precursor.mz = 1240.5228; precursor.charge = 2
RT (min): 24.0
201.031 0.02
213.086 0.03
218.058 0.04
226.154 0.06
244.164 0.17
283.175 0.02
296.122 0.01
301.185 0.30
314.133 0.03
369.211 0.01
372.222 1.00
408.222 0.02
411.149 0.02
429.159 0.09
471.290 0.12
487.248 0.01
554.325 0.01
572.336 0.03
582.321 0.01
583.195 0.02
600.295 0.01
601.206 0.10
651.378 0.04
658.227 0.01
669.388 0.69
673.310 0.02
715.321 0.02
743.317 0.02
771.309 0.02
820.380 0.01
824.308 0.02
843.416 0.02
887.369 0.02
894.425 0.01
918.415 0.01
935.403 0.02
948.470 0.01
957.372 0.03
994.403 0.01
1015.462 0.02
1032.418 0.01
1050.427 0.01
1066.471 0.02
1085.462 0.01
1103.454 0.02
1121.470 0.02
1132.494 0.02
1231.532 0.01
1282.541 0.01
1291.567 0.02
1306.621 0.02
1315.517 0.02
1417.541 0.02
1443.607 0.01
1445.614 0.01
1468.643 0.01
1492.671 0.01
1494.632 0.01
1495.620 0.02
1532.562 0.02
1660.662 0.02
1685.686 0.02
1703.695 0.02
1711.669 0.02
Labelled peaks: 372.222 y4, 669.388 y7, 301.185 y3, 244.164 y2, 471.290 y5, 601.206 int(PDTDGD), 429.159 int(PDTD), 226.154 y2-H2O, 651.378 y7-H2O, 218.058 b2, 314.133 int(PDT), 213.086 int(PD), 572.336 y6, 1532.562 b15, 1660.662 b16, 283.175 y3-H2O, 1417.541 b14, 1306.621 y12, 948.470 y9, 296.122 int(PDT-H2O), 554.325 y6-H2O, 369.211 int(PTVA), 1492.671 y14, 820.380 y8, 487.248 int(KDDK)
Best match: GC[+57.0215]PDTDGDGIADKDDKC[+47.9847]PTVAGPK
Reliability: 0.90
Backbone bonds with an ion: 12 of 23
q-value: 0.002
Source protein: OmpA/MotB domain protein (Fjoh_0697, A5FM39)
Organism: Flavobacterium johnsoniae
Order not shown by the fragments: G1-C2, P3-I10, A11-D12, K13-D14, P23-K24

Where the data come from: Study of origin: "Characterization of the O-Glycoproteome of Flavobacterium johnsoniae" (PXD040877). This sample is of Flavobacterium johnsoniae UW101 origin. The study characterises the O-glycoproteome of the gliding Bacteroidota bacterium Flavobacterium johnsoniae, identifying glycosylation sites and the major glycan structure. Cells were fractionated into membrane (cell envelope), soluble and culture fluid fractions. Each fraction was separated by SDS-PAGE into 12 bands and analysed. Recorded for this sample: strain: UW101; material: soluble fraction; extract: SDS-PAGE gel bands, trypsin digest. Cleaved with trypsin. For these measurements the instrument was Orbitrap Fusion Lumos.